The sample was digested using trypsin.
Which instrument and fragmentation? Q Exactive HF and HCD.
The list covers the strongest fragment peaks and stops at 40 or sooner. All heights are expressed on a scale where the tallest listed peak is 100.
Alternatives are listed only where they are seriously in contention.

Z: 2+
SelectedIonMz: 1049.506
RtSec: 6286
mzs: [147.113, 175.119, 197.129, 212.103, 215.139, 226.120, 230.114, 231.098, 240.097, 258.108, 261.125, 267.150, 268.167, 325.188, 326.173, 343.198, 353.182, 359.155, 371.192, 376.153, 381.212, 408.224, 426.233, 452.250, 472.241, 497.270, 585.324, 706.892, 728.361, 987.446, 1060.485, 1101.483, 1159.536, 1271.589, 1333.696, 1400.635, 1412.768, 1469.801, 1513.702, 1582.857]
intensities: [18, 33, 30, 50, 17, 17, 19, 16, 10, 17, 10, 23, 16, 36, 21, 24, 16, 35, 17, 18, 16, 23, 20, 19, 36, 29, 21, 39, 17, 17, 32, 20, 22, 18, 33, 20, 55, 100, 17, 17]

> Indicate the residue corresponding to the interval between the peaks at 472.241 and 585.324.
The two peaks differ by 113.083; this matches leucine or isoleucine (L/I), residue mass 113.084.

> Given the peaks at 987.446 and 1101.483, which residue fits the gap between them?
The step is 114.037; asparagine (N) has residue mass 114.043 and matches it.

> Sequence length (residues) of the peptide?
Peptide length = 19 residues.

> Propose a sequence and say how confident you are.
ITEQLIEAVNSGDFEAYAK (98%)

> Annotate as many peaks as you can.
y1	147.113
b2-H2O	197.129
b2	215.139
b3-H2O	326.173
EQL-H2O internal	353.182
TEQ internal	359.155
EQL internal	371.192
y3	381.212
y4	452.250
b4	472.241
b5	585.324
y6	728.361
y9	987.446
y10	1101.483
y12	1271.589
y13	1400.635